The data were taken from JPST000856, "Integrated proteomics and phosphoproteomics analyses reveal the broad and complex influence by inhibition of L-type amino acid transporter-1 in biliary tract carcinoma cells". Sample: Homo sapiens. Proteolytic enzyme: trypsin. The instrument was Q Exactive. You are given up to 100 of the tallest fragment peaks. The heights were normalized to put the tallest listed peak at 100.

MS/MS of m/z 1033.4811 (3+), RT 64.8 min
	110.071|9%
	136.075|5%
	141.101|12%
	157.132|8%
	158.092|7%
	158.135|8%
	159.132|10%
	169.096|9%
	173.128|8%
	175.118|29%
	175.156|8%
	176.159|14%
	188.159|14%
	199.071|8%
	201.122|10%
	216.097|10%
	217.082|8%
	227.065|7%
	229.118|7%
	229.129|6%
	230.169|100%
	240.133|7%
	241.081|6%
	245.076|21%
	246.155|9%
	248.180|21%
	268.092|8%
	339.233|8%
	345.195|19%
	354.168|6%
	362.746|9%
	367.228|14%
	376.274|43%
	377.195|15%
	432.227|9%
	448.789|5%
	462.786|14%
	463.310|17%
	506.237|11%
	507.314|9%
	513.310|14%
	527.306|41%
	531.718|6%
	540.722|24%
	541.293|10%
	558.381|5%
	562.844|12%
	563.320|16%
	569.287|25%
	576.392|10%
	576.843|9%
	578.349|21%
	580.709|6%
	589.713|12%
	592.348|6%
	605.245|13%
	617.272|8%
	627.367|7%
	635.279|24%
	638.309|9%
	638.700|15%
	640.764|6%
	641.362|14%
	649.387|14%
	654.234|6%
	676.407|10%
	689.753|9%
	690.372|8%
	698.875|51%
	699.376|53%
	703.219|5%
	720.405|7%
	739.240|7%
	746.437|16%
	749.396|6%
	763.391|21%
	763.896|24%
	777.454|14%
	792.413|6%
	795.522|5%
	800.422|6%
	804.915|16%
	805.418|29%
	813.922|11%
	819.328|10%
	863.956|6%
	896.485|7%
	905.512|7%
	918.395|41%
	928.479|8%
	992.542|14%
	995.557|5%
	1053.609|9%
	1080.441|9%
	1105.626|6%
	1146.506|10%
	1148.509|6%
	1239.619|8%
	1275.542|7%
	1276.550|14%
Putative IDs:
  [+229.1629]-HK[+229.1629]AEEVEDETVELDVS[+79.9663]DEEMAR (confidence 99%)
Mods: a TMT 6/10/11-plex tag on the N-terminus, a TMT 6/10/11-plex tag on K2 and phosphorylation on S16 | Chemical formula: C120[13C]8H207N30[15N]2O52PS | Calculated mass: 3097.4205 Da | Explained intensity: 45% | Source protein: M-phase phosphoprotein 6 (MPHOSPH6, Q99547) | Protein positions: 95-116 | Taxon: Homo sapiens
Fragment annotation:
* 110.071 = Imm-H
* 158.092 = y1-17
* 175.118 = y1
* 229.129 = y2-17
* 230.169 = cleaved tag
* 246.155 = y2
* 339.233 = a1
* 362.746 = b2(2+)
* 367.228 = b1
* 377.195 = y3
* 462.786 = b4(2+)
* 506.237 = y4
* 527.306 = b5(2+)
* 576.843 = b6(2+)
* 617.272 = y5-18
* 635.279 = y5
* 641.362 = b7(2+)
* 698.875 = b8(2+)
* 699.376 = b8(2+) 13C
* 763.391 = b9(2+)
* 763.896 = b9(2+) 13C
* 795.522 = b3
* 804.915 = b10-18(2+)
* 805.418 = b10-18(2+) 13C
* 813.922 = b10(2+)
* 819.328 = y7-98
* 918.395 = y8-98
* 1053.609 = b5
* 1146.506 = y10-98
* 1275.542 = y11-98